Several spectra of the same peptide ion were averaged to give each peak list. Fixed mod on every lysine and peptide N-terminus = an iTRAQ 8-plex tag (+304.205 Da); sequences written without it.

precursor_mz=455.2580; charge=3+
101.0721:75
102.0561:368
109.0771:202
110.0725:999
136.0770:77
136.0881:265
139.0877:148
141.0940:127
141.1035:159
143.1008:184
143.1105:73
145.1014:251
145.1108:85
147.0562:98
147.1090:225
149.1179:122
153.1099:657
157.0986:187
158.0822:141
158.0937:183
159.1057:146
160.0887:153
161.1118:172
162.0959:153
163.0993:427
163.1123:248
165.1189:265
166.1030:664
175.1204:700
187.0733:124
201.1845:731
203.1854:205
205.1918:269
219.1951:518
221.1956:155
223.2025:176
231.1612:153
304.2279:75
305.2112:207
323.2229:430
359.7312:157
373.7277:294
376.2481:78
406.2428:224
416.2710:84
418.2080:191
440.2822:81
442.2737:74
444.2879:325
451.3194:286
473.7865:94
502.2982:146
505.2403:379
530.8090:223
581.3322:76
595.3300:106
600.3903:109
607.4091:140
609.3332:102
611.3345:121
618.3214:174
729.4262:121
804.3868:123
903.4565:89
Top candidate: RVGELSGGER
Posterior probability: 0.99
Competing matches: none
Monoisotopic mass: 1362.7522 Da; Protein match: Energy-dependent translational throttle protein EttA (ettA, P0A9W3); Organism: Escherichia coli
Annotation: imm. E at 102.0561, y1-NH3 at 158.0937, y1 at 175.1204, b1++ at 231.1612, cleaved tag at 305.2112, b4++ at 373.7277, y4 at 418.2080, b6++ at 473.7865, b7++ at 502.2982, y5 at 505.2403, b8++ at 530.8090, b9++ at 595.3300, y6 at 618.3214, b4-NH3 at 729.4262, y8 at 804.3868, y9 at 903.4565

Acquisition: Sampled organism(s): Escherichia coli. Ion dissociation was performed by HCD.